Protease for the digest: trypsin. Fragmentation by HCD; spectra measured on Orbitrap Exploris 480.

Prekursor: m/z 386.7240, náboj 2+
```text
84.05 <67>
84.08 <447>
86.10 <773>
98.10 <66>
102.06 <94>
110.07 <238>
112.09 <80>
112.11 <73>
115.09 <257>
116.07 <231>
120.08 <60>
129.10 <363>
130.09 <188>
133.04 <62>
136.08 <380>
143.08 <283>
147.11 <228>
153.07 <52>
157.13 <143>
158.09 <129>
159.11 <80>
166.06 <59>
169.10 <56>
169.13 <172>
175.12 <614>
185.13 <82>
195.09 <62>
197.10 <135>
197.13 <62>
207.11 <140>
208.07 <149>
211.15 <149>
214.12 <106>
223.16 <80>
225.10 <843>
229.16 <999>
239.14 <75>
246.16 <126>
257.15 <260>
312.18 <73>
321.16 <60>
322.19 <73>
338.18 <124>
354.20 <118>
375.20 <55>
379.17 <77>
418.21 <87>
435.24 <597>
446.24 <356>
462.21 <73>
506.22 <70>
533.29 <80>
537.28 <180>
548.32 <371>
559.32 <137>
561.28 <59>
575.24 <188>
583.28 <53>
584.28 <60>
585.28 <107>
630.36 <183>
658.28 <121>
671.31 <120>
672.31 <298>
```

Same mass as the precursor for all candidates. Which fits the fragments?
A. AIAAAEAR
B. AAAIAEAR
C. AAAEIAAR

B, peptide AAAIAEAR. Number of matched b and y ions: 5 for A, 8 for B and 6 for C.

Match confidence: strong
Interpreted peaks: 86.10 [immonium L/I], 175.12 [y1], 446.24 [y4], 143.08 [b2], 115.09 [a2], 630.36 [y6], 559.32 [y5], 158.09 [y1-NH3], 246.16 [y2], 214.12 [b3], 102.06 [immonium E], 112.09 [immonium R-NH3], 84.05 [immonium E-H2O], 375.20 [y3]